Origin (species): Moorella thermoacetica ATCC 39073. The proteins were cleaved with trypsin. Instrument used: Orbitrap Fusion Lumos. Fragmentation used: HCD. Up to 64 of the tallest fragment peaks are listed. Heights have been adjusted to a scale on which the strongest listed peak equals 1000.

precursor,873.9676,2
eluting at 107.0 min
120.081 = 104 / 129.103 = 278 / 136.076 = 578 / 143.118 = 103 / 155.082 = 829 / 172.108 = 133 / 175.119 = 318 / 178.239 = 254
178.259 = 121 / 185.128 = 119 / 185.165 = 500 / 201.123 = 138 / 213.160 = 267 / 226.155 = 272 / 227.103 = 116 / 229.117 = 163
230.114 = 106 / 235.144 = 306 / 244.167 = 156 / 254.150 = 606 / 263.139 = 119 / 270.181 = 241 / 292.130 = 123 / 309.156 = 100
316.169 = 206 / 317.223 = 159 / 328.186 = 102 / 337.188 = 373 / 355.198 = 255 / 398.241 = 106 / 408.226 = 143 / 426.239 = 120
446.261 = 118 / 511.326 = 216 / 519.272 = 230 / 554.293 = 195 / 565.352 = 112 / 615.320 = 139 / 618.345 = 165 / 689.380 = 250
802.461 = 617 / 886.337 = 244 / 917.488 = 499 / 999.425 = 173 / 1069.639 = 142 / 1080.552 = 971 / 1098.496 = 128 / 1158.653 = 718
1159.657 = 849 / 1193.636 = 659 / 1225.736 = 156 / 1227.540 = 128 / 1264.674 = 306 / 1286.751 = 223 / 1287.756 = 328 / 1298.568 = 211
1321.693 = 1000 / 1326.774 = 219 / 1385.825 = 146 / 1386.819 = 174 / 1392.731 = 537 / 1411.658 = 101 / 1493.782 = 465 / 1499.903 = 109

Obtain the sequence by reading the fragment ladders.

Neutral precursor mass: 1745.921 Da, from m/z 873.9676 at charge 2+.

Take water plus a proton (19.018) as the start and read the y series from the C-terminus:
y1 175.119: +156.101 = R
y? 519.272: +344.153 = a gap, left open
y? 618.345: +99.073 = V
y? 689.380: +71.035 = A
y? 802.461: +113.081 = L/I
y? 917.488: +115.027 = D
y? 1080.552: +163.064 = Y
y? 1193.636: +113.084 = L/I
y? 1264.674: +71.038 = A
y? 1321.693: +57.019 = G
y? 1392.731: +71.038 = A
y? 1493.782: +101.051 = T
Gap from the last y ion to MH+: 253.15 = a gap consistent with P + R

The b ladder begins at 1.007 (a proton) and is read from the N-terminus:
b2 155.082: +154.075 = a gap consistent with G + P
b3 254.150: +99.068 = V
b4 355.198: +101.048 = T
b5 426.239: +71.041 = A
b? 554.293: +128.054 = a gap consistent with Q, or A + G

The steps fix {154.075}VTAGALYDLAV{344.153}R, where a mass stands for residues that they leave open. I and L are not distinguished.

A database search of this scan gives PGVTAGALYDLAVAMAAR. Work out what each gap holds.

154.075 Da is PG, whose residues add up to 154.074.
344.153 Da is AMAA, whose residues add up to 344.152.
Peptide mass: 1745.913 Da (calculated).

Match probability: 99%
What each peak is:
m/z 175.119: y1 +R
m/z 519.272: y5
m/z 618.345: y6 +V
m/z 689.380: y7 +A
m/z 802.461: y8 +L
m/z 917.488: y9 +D
m/z 1080.552: y10 +Y
m/z 1193.636: y11 +L
m/z 1264.674: y12 +A
m/z 1321.693: y13 +G
m/z 1392.731: y14 +A
m/z 1493.782: y15 +T
m/z 155.082: b2 +PG
m/z 254.150: b3 +V
m/z 355.198: b4 +T
m/z 426.239: b5 +A
m/z 554.293: b7 +GA
m/z 337.188: b4-H2O
m/z 408.226: b5-H2O
m/z 226.155: a3
m/z 398.241: a5
m/z 185.128: int(AL)
m/z 201.123: int(VT)
m/z 229.117: int(DL)
m/z 230.114: int(TAG)
m/z 136.076: Y immonium